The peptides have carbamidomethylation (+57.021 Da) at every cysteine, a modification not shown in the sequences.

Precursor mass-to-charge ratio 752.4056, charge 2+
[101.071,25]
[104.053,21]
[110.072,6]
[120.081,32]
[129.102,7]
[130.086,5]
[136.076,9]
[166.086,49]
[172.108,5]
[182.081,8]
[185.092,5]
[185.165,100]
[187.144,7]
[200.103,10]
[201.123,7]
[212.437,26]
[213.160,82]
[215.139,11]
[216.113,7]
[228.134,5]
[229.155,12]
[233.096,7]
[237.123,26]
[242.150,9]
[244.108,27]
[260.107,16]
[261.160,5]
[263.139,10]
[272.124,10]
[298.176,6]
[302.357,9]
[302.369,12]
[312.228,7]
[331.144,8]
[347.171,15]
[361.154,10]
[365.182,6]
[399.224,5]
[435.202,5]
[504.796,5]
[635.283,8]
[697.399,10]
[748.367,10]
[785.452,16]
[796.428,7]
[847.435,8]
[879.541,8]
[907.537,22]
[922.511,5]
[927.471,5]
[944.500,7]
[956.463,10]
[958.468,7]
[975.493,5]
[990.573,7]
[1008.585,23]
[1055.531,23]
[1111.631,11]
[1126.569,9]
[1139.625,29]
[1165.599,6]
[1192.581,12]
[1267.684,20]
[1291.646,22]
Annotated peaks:
ion	m/z
imm Q	101.071
imm M	104.053
imm F	120.081
y1+	166.086
int. QA-CO	172.108
a2+	185.165
int. IT-CO	187.144
int. QA	200.103
b2+	213.160
int. IT	215.139
int. TM	233.096
y2+	237.123
int. MQ	260.107
b3+	312.228
int. MQA	331.144
y3-H2O+	347.171
int. TMQ	361.154
y3+	365.182
b9++	504.796
b6+	697.399
a8+	879.541
b8+	907.537
b9-H2O+	990.573
b9+	1008.585
a10+	1111.631
b10+	1139.625
y10+	1192.581
b11+	1267.684
y11+	1291.646
Hits:
1. VIVNDRPITMQAF (99%)
PTMs: none; Calculated monoisotopic mass: 1502.7915 Da; Precursor mass error: +3.4 ppm; From protein: Periplasmic chaperone PpiD (JBJ86_07665, A0AAN5PJ34); Protein positions: 44-56; Measured neutral mass: 1502.797 Da; Termini: one end was not made by the enzyme; Order not fixed by the main ion series: V1-I2, N4-R6, P7-I8

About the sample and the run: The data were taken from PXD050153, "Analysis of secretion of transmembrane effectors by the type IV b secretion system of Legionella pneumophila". The sample material stems from Legionella pneumophila. The digest was prepared with trypsin. Acquisition: HCD on Q Exactive.